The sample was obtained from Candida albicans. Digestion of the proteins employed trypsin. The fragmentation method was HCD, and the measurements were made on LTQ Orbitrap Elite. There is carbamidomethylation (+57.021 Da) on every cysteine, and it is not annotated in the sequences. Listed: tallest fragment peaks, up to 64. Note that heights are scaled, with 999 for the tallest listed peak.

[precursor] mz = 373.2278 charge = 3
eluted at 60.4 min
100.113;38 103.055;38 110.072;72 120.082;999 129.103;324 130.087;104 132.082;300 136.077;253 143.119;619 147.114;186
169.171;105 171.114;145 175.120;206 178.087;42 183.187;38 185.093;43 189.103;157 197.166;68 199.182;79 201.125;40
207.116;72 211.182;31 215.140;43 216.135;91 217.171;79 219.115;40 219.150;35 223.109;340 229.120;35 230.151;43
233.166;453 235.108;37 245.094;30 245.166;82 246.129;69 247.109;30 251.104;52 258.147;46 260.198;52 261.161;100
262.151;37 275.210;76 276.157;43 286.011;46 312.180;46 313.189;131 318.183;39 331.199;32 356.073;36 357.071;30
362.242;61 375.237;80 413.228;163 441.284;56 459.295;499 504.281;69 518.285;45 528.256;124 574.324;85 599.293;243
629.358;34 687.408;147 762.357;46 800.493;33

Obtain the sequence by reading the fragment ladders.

Taking the precursor at m/z 373.2278 with its charge of 3+, we get a neutral mass of 1116.662 Da.

Series: y; read from: C-terminus; start: water plus a proton (19.018):
y1 147.114: +128.096 = K
y2 275.210: +128.096 = K
y3 362.242: +87.032 = S
y4 459.295: +97.053 = P
y5 574.324: +115.029 = D
y6 687.408: +113.084 = L/I
y7 800.493: +113.085 = L/I
The last y ion falls 317.18 short of MH+, which corresponds to unidentified residues

b series, N-terminal end first, starting from the mass of a proton (1.007):
b2 171.114: +170.107 = tentatively A + V, or G + L/I, order unknown
b3 318.183: +147.069 = F

The steps fix <170.107>FLLDPSKK, where a mass stands for residues that they leave open. Each L may be isoleucine.

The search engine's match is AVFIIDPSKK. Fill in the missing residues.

170.107 = AV (calculated 170.106)
Peptide mass: 1116.654 Da (calculated).

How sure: 0.99
Matched peaks:
F immonium	120.082
a2	143.119
y4	459.295
y1-18	129.103
y1	147.114
y6	687.408
b2	171.114
internal PSK	313.189
y1-17	130.087
y5	574.324
y2	275.210
y3	362.242
y4-18	441.284
y4^2+	230.151
b3	318.183
y7	800.493